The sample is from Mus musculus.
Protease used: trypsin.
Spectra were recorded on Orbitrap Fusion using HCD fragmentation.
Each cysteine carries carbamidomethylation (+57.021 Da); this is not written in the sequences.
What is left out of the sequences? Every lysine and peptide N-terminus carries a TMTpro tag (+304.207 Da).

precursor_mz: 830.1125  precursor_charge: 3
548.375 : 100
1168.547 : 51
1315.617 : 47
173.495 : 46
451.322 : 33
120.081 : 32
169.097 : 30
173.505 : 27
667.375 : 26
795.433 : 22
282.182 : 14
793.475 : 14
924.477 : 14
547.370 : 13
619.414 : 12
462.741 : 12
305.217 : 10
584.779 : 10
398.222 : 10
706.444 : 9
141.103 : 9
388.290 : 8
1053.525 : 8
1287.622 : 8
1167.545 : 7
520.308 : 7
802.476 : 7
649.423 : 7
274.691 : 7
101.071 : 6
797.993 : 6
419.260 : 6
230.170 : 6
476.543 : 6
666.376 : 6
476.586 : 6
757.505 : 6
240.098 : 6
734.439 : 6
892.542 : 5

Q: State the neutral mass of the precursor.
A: Using (m/z − 1.00728) × 3, the mass is 2487.316 Da.

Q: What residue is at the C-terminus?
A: K (lysine).

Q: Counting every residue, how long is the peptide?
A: Number of residues: 17.

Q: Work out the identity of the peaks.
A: 451.322: y(1); 548.375: y(2); 274.691: y(2)^2+; 619.414: y(3); 706.444: y(4); 793.475: y(5); 892.542: y(6); 419.260: b(1); 520.308: b(2); 667.375: b(3); 795.433: b(4); 924.477: b(5); 1053.525: b(6); 1168.547: b(7); 1315.617: b(8); 1287.622: a(8); 141.103: internal-PA-28; 169.097: internal-PA; 282.182: internal-PAL; 101.071: Q immonium; 120.081: F immonium; 305.217: whole tag

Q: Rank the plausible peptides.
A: NTFQEEDFPALVSSAPK
Confidence: 0.99

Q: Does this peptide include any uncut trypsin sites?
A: Missed sites: 0.

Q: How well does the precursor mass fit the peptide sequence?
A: The m/z calculates to 830.1120, so the error is +0.6 ppm.